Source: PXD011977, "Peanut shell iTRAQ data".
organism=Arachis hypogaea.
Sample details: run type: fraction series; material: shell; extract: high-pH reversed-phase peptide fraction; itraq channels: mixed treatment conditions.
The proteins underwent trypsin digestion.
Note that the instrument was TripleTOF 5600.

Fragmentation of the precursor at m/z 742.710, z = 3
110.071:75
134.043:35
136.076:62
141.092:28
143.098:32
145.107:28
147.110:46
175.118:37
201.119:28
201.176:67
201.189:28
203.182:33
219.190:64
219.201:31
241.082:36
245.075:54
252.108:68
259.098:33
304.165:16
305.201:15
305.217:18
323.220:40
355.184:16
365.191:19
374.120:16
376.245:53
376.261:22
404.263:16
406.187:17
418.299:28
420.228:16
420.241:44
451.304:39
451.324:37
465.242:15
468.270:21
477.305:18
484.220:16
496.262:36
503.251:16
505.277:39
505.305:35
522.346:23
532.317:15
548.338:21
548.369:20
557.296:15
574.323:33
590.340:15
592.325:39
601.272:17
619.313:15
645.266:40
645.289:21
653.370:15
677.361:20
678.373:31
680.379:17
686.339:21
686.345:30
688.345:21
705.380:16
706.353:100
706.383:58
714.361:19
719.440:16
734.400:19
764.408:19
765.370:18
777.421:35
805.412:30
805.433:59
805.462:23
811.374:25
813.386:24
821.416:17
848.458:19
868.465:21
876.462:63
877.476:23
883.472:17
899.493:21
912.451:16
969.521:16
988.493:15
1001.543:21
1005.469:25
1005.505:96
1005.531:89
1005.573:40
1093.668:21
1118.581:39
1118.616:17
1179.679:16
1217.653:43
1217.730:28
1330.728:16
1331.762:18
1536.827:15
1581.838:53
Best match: (itraq8)-AESNVAELVIHNPGVEED
Probability: 99%
PTMs: an iTRAQ 8-plex tag on the N-terminus
Calculated mass: 2225.1119 Da
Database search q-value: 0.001
Measured neutral mass: 2225.108 Da
Specificity: one end was not made by the enzyme
Residues whose order the peaks leave open: P13-G14, V15-E17
Peak assignments: 110.071 -> immonium H | 134.043 -> y1 | 245.075 -> y2-H2O | 365.191 -> int(IHN) | 374.120 -> y3-H2O | 376.245 -> b1 | 505.277 -> b2 | 592.325 -> b3 | 645.266 -> y6 | 688.345 -> b4-H2O | 706.353 -> b4 | 734.400 -> b11^2 | 805.433 -> b5 | 868.465 -> b14^2 | 876.462 -> b6 | 988.493 -> b7-NH3 | 1005.505 -> b7 | 1118.581 -> b8 | 1217.653 -> b9 | 1330.728 -> b10 | 1581.838 -> b12